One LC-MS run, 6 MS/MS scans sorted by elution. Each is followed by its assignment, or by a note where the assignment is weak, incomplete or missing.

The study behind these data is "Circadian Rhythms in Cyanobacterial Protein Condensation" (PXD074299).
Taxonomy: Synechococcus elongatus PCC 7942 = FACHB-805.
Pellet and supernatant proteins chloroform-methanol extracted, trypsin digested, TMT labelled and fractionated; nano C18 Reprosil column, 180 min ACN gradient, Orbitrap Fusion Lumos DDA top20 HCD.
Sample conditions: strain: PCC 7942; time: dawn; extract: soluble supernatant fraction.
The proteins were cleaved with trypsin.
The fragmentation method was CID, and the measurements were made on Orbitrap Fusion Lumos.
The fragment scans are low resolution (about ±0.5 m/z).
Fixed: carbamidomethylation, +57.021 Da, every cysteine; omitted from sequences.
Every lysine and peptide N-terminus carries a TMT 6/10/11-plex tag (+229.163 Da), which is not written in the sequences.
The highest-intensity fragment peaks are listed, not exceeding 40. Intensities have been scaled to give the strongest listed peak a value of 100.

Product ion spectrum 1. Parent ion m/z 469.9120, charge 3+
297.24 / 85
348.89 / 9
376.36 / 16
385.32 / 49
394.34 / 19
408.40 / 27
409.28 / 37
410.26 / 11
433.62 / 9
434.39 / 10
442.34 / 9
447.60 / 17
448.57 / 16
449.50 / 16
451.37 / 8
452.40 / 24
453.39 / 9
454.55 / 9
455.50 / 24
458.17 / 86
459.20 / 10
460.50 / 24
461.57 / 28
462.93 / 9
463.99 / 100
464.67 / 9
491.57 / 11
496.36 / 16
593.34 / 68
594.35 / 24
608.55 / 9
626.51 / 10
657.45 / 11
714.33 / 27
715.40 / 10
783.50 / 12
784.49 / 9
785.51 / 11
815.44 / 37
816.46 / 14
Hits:
* YYTGTPSPHR | near certain, 99%
Molecular formula: C61[13C]4H95N16[15N]O18
Fragment matches: y5^2 at 297.24, y7^2 at 376.36, b5^2 at 408.40, y3 at 409.28, y3 iso1 at 410.26, prec-H2O^3 at 463.99, y4 at 496.36, y5 at 593.34, y5 iso1 at 594.35, b3 at 657.45, b4 at 714.33, b4 iso1 at 715.40, b5 at 815.44, b5 iso1 at 816.46

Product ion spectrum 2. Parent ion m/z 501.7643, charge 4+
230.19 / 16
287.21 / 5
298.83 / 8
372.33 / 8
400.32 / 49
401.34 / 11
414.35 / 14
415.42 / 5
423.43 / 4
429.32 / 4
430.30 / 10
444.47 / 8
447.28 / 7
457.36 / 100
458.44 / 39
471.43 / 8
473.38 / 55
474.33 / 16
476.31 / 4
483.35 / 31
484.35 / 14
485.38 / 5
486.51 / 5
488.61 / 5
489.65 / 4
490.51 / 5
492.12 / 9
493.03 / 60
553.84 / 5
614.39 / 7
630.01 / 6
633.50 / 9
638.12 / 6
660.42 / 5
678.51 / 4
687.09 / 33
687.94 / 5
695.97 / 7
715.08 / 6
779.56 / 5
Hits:
* GITINTAHVEYETGNR | very likely, 90%
Molecular formula: C83[13C]4H139N24[15N]O29
Source protein: Elongation factor Tu (tuf, P33171)
Residues: 60-75
Fragment matches: b1 at 287.21, a2 at 372.33, b2 at 400.32, b2 iso1 at 401.34, y4-H2O at 429.32, y4-NH3 at 430.30, y4 at 447.28, a3 at 473.38, b3-H2O at 483.35, b4 at 614.39, b10^2 at 633.50, y12^2 at 695.97, b11^2 at 715.08, b12^2 at 779.56

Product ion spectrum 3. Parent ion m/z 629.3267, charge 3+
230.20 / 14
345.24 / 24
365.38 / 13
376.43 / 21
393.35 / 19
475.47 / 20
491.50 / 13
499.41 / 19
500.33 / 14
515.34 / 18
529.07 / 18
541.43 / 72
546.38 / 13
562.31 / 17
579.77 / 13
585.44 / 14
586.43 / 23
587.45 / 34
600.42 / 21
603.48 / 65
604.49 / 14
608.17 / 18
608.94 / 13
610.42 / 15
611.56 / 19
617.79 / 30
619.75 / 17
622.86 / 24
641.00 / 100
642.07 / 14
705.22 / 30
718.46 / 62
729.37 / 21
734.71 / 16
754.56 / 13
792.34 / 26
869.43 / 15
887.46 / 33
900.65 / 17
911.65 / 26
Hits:
* MLLPDTVGTGGDSHTR | very likely, 90%
Molecular formula: C76[13C]4H133N22[15N]O27S
Source protein: Aconitate hydratase B (Synpcc7942_0903, Q31PT6)
Residues: 476-491
Fragment matches: y7^2 at 365.38, b8^2 at 529.07, b9^2 at 579.77, b3 at 587.45, b10^2 at 608.17, y7 at 729.37, y9 at 887.46, b6 at 900.65

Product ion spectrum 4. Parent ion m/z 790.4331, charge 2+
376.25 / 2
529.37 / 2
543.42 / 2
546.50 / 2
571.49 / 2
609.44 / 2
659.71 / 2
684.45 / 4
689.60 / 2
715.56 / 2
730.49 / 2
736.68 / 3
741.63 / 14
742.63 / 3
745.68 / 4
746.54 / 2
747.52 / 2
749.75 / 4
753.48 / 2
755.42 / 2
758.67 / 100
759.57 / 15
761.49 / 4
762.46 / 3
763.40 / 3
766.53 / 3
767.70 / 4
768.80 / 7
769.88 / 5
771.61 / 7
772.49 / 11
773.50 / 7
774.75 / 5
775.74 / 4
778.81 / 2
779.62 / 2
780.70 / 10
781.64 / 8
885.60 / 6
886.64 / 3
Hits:
* LLSM[Oxidation]EIGIESSR | toss-up, 60%
Fragment matches: b3 at 543.42, y7 at 761.49

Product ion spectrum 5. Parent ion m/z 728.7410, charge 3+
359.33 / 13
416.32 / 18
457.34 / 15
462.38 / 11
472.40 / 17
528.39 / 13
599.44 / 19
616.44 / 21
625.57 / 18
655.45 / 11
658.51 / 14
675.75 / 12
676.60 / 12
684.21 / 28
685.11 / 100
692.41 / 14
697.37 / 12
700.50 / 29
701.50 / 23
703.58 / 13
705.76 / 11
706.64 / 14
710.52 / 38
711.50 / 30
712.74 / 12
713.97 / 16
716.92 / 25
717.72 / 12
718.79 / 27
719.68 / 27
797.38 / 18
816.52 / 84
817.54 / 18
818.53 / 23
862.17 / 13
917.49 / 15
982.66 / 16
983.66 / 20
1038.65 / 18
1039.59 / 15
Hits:
* STLGDLPPGSLVNLESSLR | very likely, 90%
Molecular formula: C92[13C]4H163N24[15N]O32
Fragment matches: y4 at 462.38, b11-H2O^2 at 625.57, b12^2 at 684.21, y13^2 at 685.11, b5 at 703.58, b14^2 at 797.38, b6 at 816.52, b6 iso1 at 817.54, y7 at 818.53, b15^2 at 862.17, y8 at 917.49

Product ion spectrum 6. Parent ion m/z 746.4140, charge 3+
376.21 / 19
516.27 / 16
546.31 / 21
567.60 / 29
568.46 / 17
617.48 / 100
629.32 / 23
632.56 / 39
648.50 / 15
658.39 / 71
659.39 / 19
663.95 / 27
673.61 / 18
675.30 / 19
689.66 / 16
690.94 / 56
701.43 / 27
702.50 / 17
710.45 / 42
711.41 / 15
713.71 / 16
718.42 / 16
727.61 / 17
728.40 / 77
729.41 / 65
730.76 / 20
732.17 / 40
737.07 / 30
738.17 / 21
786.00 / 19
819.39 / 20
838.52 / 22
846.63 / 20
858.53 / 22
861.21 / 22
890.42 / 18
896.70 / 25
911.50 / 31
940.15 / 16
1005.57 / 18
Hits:
* LNVQNLPAIALEDAWQGR | very likely, 90%
Molecular formula: C97[13C]4H162N27[15N]O29
Fragment matches: y4 at 546.31, y5 at 617.48, b10^2 at 632.56, y12^2 at 663.95, y6 at 732.17, b14^2 at 846.63, y7 at 861.21, b6 at 911.50